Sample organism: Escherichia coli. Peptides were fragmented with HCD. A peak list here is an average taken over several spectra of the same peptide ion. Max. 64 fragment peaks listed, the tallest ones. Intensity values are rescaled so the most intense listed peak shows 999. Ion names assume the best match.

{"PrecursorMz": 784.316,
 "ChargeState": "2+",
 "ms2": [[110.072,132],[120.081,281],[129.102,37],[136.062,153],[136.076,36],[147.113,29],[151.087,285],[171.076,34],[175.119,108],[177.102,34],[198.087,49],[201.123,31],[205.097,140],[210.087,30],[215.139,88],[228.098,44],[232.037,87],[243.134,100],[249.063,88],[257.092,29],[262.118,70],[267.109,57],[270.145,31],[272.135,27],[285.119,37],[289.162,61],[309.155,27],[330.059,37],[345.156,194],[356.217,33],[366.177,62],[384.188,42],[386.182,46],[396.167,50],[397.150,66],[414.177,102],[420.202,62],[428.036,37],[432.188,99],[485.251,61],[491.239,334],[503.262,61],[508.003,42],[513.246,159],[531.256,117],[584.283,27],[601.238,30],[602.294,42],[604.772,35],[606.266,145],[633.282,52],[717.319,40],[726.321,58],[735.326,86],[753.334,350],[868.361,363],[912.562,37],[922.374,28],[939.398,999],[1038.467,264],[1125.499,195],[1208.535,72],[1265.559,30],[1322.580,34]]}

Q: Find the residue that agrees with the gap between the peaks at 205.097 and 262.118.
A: The spacing comes out at 57.021. That corresponds to glycine (G), residue mass 57.021.

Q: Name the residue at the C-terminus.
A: Arginine, i.e. R.

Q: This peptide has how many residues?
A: 14 residues long.

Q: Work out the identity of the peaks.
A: 175.12 y1 +R, 289.16 y2 +N, 420.20 y3 +M, 491.24 y4 +A, 606.27 y5 +D, 753.33 y6 +F, 868.36 y7 +D, 939.40 y8 +A, 1038.47 y9 +V, 1125.50 y10 +S, 205.10 b2 +FG, 262.12 b3 +G, 272.14 y2-NH3, 922.37 y8-NH3, 1208.54 y11-H3PO4, 604.77 y11-H3PO4^2, 1265.56 y12-H3PO4, 633.28 y12-H3PO4^2, 1322.58 y13-H3PO4, 345.16 b4-H3PO4, 432.19 b5-H3PO4, 531.26 b6-H3PO4, 602.29 b7-H3PO4, 717.32 b8-H3PO4, 177.10 a2, 735.33 precursor-H3PO4^2, 120.08 immonium F

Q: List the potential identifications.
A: FGGT[Phospho]SVADFDAMNR
P(correct): 98%